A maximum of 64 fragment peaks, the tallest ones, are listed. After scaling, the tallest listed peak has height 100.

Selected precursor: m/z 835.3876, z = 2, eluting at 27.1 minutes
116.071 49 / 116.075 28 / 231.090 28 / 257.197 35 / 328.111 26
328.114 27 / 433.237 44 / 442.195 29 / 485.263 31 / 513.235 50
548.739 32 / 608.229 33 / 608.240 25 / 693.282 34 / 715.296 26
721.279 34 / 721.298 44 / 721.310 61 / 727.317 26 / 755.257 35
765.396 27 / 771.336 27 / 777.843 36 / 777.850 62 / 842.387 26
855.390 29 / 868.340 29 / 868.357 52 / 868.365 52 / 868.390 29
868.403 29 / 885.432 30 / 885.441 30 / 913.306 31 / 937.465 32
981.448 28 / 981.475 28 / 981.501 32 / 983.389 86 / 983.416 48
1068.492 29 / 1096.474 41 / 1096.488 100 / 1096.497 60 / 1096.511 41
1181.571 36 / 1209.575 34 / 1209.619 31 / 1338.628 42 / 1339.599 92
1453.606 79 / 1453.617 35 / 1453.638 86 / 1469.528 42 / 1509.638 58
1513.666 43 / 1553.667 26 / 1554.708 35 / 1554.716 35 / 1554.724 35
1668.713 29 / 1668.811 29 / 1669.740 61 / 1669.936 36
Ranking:
1. IPDEEHFIDIEDTP (prob. 99%)
Calculated monoisotopic mass: 1668.7519 Da | Explained intensity: 22% | Cleavages seen: 8 of 13 | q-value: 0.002 | Protein's organism: Homo sapiens | Precursor neutral mass: 1668.761 Da | Order not fixed by the main ion series: I1-H6
Fragment assignments:
116.071 49 (y1) / 116.075 28 (n/a) / 231.090 28 (n/a) / 257.197 35 (n/a) / 328.111 26 (n/a)
328.114 27 (n/a) / 433.237 44 (n/a) / 442.195 29 (n/a) / 485.263 31 (n/a) / 513.235 50 (n/a)
548.739 32 (n/a) / 608.229 33 (int PDEEH) / 608.240 25 (n/a) / 693.282 34 (n/a) / 715.296 26 (n/a)
721.279 34 (n/a) / 721.298 44 (n/a) / 721.310 61 (b6) / 727.317 26 (b12(2+)) / 755.257 35 (n/a)
765.396 27 (n/a) / 771.336 27 (n/a) / 777.843 36 (n/a) / 777.850 62 (b13(2+)) / 842.387 26 (n/a)
855.390 29 (n/a) / 868.340 29 (n/a) / 868.357 52 (n/a) / 868.365 52 (n/a) / 868.390 29 (b7)
868.403 29 (n/a) / 885.432 30 (n/a) / 885.441 30 (n/a) / 913.306 31 (n/a) / 937.465 32 (n/a)
981.448 28 (n/a) / 981.475 28 (b8) / 981.501 32 (n/a) / 983.389 86 (n/a) / 983.416 48 (n/a)
1068.492 29 (y9-H2O) / 1096.474 41 (n/a) / 1096.488 100 (n/a) / 1096.497 60 (b9) / 1096.511 41 (n/a)
1181.571 36 (n/a) / 1209.575 34 (b10) / 1209.619 31 (n/a) / 1338.628 42 (b11) / 1339.599 92 (n/a)
1453.606 79 (n/a) / 1453.617 35 (n/a) / 1453.638 86 (b12) / 1469.528 42 (n/a) / 1509.638 58 (n/a)
1513.666 43 (n/a) / 1553.667 26 (n/a) / 1554.708 35 (b13) / 1554.716 35 (n/a) / 1554.724 35 (n/a)
1668.713 29 (n/a) / 1668.811 29 (n/a) / 1669.740 61 (n/a) / 1669.936 36 (n/a)

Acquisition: Sample from Homo sapiens. The sample: run type: fraction series; strain: IHW09084; material: HLA-homozygous B lymphoblastoid cells; medium: RPMI with 15% fetal bovine serum and sodium pyruvate; extract: HLA-DQ-bound peptides (SPVL3 antibody affinity eluate); fraction: RP-HPLC fraction 22. Note that the peptides were measured with no protease digestion. These spectra were measured on TripleTOF 5600.